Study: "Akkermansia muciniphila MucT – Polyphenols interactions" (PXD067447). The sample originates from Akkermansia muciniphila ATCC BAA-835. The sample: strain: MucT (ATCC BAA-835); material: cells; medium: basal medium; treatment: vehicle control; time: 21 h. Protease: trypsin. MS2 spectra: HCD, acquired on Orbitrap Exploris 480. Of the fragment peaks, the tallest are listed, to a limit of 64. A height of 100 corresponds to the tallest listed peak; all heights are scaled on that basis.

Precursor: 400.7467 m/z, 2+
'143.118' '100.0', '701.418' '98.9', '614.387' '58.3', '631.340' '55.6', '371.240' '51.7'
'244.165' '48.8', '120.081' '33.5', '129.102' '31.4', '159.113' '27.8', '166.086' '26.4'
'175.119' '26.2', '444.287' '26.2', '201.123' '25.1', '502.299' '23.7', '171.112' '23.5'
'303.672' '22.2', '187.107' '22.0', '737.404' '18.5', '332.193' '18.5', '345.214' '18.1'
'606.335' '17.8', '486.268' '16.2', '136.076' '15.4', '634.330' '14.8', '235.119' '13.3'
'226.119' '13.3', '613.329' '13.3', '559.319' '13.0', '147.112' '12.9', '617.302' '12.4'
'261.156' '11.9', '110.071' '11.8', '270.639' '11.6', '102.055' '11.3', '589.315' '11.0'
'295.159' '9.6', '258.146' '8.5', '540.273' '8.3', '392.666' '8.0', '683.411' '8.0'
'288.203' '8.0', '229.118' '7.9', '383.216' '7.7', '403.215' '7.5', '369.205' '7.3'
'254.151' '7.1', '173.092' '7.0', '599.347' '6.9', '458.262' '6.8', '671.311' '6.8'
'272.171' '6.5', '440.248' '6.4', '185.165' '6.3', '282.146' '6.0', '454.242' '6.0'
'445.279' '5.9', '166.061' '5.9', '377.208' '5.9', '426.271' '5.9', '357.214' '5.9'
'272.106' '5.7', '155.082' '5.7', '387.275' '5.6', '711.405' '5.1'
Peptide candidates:
#1 VSGIVTPK | 99%
PTMs: none
Elemental formula: C36H65N9O11
Theoretical neutral mass: 799.4804 Da
Precursor mass error: -1.9 ppm
Share of listed intensity explained: 33%
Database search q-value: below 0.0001
Protein: Outer membrane autotransporter barrel domain protein (Amuc_1283, B2URM3)
Location: 1557-1564
Assignments:
  147.112 y1
  244.165 y2
  345.214 y3
  444.287 y4
  614.387 y6
  701.418 y7
  187.107 b2
  357.214 b4
  129.102 y1-H2O
  426.271 y4-H2O
  683.411 y7-H2O
  226.119 b3-H2O
  159.113 a2
  258.146 internal-SGI